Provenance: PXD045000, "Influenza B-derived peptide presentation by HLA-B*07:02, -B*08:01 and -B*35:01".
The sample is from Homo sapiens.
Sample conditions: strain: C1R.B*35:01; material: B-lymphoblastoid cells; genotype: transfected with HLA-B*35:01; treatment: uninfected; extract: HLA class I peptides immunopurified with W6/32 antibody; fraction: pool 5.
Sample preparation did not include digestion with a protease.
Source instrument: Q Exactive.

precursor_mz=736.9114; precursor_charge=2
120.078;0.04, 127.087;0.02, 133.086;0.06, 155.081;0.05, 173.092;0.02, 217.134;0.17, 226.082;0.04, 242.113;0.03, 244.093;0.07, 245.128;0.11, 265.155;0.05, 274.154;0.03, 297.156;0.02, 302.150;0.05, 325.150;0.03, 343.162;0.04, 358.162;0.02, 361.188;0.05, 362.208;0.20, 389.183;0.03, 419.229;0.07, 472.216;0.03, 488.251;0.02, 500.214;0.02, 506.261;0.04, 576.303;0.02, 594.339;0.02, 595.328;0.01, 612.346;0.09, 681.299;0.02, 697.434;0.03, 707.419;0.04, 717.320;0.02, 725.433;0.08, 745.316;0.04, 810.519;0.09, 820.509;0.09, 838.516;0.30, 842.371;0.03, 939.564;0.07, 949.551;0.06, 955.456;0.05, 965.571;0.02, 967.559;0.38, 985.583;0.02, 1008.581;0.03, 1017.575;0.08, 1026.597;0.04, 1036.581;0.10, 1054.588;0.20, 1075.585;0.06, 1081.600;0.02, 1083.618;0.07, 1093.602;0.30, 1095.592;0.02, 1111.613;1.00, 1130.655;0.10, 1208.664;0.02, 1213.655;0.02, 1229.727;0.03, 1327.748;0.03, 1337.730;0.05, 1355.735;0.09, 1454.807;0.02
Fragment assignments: y(2) +FV 265.155, y(3) +P 362.208, y(4) +G 419.229, y(5) +S 506.261, y(9) 1017.575, y(10) +L 1130.655, y(11) +V 1229.727, b(2) +EN 244.093, b(3) +V 343.162, b(5) +LR 612.346, b(6) +I 725.433, b(7) +L 838.516, b(8) +E 967.559, b(9) +S 1054.588, b(10) +G 1111.613, b(11) +P 1208.664, b(12) +F 1355.735, y(5)-H2O 488.251, b(2)-H2O 226.082, b(3)-H2O 325.150, b(5)-H2O 594.339, b(6)-H2O 707.419, b(7)-H2O 820.509, b(8)-H2O 949.551, b(9)-H2O 1036.581, b(10)-H2O 1093.602, b(12)-H2O 1337.730, a(6) 697.434, a(7) 810.519, a(8) 939.564, a(9) 1026.597, a(10) 1083.618, int(GP-CO) 127.087, int(GP) 155.081, int(PF-CO) 217.134, int(SGP) 242.113, int(PF) 245.128, int(GPF) 302.150, int(SGPF) 389.183
Interpretation: ENVLRILESGPFV
Match probability: 99%
Elemental formula: C67H109N17O20
Precursor error: +3.2 ppm
Share of listed intensity explained: 86%
Cleavages seen: 11 of 12
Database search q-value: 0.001
From protein: Serotransferrin (TF, Q29443)
Position in protein: 43-55